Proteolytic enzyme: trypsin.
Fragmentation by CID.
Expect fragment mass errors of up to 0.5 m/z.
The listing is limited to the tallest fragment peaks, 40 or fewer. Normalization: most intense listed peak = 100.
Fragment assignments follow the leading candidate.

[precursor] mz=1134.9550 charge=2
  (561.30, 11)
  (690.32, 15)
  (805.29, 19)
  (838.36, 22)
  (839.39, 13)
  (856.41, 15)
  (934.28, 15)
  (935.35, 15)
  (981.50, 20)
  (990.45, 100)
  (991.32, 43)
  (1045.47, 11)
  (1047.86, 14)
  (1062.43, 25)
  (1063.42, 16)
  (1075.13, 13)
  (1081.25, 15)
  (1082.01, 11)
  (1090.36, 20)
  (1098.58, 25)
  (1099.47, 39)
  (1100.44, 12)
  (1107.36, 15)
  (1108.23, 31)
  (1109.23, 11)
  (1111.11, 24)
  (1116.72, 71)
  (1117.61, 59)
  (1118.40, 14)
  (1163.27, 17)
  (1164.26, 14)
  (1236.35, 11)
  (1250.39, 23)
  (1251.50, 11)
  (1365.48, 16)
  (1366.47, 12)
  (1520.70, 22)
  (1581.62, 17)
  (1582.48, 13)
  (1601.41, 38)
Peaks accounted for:
- 561.30: y4+
- 690.32: y5+ +E
- 805.29: y6+ +D
- 934.28: y7+ +E
- 1062.43: y8+ +Q
- 1250.39: y10+ +ST
- 1365.48: y11+ +D
- 1581.62: y13+ +SE
- 990.45: y17++
- 1047.86: y18++ +D
- 981.50: y17-H2O++
- 1063.42: y8+ 13C
- 1251.50: y10+ 13C
- 1366.47: y11+ 13C
- 1582.48: y13+ 13C
Peptide call: SSDPDADSEDSTQEDEWLSR
Confidence: 0.99
Runners-up: none close
Mods: none
Elemental formula: C90H133N25O44
Mass error: +0.7 ppm
Share of listed intensity explained: 36%
Bonds covered: 10 of 19
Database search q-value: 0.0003
Neutral mass: 2267.895 Da
Residues whose order the peaks leave open: P4-D7, S8-E9, S11-T12, W17-R20